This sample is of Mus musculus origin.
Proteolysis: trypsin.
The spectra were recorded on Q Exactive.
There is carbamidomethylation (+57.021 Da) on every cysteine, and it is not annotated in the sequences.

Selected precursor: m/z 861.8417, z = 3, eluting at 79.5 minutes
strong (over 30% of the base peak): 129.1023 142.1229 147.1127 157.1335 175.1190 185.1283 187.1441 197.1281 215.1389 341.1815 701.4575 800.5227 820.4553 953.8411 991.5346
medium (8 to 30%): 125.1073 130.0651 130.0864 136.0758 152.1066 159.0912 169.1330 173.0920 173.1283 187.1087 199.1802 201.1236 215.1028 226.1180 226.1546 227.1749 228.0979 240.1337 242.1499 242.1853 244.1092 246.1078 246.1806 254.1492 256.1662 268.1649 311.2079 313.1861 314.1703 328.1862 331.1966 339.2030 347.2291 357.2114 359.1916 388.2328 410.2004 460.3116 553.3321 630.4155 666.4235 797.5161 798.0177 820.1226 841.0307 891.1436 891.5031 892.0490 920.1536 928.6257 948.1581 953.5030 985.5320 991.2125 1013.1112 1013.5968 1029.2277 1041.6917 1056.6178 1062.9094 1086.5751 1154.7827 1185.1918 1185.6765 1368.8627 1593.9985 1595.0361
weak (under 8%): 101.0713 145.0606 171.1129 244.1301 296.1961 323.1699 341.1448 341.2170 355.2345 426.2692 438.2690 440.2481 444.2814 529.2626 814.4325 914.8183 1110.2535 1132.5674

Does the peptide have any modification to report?
No, none.

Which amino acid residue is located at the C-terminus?
That is lysine (K).

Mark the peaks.
m/z 147.1127: y1 +K
m/z 246.1806: y2 +V
m/z 347.2291: y3 +T
m/z 460.3116: y4 +L
m/z 630.4155: y6 +GI
m/z 701.4575: y7 +A
m/z 800.5227: y8 +V
m/z 928.6257: y9 +K
m/z 1041.6917: y10 +L
m/z 1154.7827: y11 +I
m/z 1368.8627: y13 +DV
m/z 797.5161: y15 2+ +PK
m/z 841.0307: y16 2+ +S
m/z 1013.1112: y19 2+ +GWT
m/z 1056.6178: y20 2+ +S
m/z 1185.1918: y23 2+ +GSL
m/z 215.1389: b2 +LT
m/z 359.1916: b4 +GS
m/z 129.1023: y1-H2O
m/z 130.0864: y1-NH3
m/z 197.1281: b2-H2O
m/z 254.1492: b3-H2O
m/z 341.1815: b4-H2O
m/z 187.1441: a2
m/z 331.1966: a4
m/z 228.0979: internal TGS-H2O
m/z 242.1499: internal AGI
m/z 246.1078: internal TGS
m/z 313.1861: internal SPK
m/z 328.1862: internal DVI
m/z 341.2170: internal VAGI
m/z 355.2345: internal AGIL
m/z 440.2481: internal PKDV
m/z 553.3321: internal PKDVI
m/z 159.0912: W immonium
m/z 798.0177: y15 2+ isotope

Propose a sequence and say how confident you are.
#1 LTGSLSGWTSPKDVILKVAGILTVK (prob. 0.99)

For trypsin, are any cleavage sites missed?
Cleavage did not occur after K12 and K17; the total is 2.

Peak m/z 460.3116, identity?
m/z 460.3116 is y4: the last 4 residues (LTVK), charge 1+.

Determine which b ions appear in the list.
b2 and b4.

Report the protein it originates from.
Aconitate hydratase, mitochondrial (Aco2, Q99KI0), residues 234 to 258.